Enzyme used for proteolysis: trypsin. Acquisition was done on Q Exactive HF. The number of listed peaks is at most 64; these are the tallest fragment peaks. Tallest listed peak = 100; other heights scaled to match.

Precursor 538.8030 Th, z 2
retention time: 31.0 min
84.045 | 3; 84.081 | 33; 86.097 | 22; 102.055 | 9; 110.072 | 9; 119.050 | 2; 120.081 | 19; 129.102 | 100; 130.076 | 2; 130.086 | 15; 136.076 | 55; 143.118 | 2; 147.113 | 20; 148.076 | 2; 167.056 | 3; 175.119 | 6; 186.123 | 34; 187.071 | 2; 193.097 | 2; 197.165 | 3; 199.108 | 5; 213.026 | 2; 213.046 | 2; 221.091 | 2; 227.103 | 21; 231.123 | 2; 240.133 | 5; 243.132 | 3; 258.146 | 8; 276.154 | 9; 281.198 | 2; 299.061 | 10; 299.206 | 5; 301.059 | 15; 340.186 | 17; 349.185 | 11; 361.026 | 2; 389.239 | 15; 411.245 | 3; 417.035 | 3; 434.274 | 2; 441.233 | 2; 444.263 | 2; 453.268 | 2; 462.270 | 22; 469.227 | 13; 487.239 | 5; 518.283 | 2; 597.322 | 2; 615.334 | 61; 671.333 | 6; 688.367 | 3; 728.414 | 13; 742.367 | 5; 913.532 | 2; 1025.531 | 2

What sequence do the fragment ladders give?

Given a precursor m/z of 538.8030 and a charge of 2+, the neutral mass equals 1075.591 Da.

y series | from C-terminus | start H2O + H+ (19.018):
y1 147.113: +128.095 = K
y2 276.154: +129.041 = E
y3 389.239: +113.085 = L/I
y4 518.283: +129.044 = E
y5 615.334: +97.051 = P
y6 728.414: +113.080 = L/I
y8 913.532: +185.118 = a gap that fits G + K (order open)
Whole peptide (MH+) minus the last y ion: 163.07 = Y

The b ions, taken from the N-terminus, build up from a proton (1.007):
b2 221.091: +220.084 = a gap that fits G + Y (order open)
b3 349.185: +128.094 = K
b4 462.270: +113.085 = L/I
b6 688.367: +226.097 = a gap that fits E + P (order open)
Between the last b ion and the whole peptide (MH+ - H2O): 370.22 = a gap (residues unknown)

Across the two ladders, b 221.091 to the complement of y 913.532: 57.02 = G

The matching sequence is YGKIPELEK, which has a calculated mass of 1075.591 Da. These steps cannot tell L from I.

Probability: 99%
Annotation: 147.11 y1, 276.15 y2, 389.24 y3, 518.28 y4, 615.33 y5, 728.41 y6, 913.53 y8, 221.09 b2, 349.19 b3, 462.27 b4, 688.37 b6, 129.10 y1-H2O, 130.09 y1-NH3, 258.15 y2-H2O, 597.32 y5-H2O, 444.26 b4-H2O, 671.33 b6-NH3, 193.10 a2, 434.27 a4, 186.12 int. GK, 199.11 int. PE-CO, 227.10 int. PE, 243.13 int. EL, 299.21 int. GKI, 340.19 int. IPE, 453.27 int. IPEL, 469.23 int. PELE, 84.05 immonium E-H2O, 84.08 immonium K-NH3, 86.10 immonium L/I, 102.06 immonium E, 136.08 immonium Y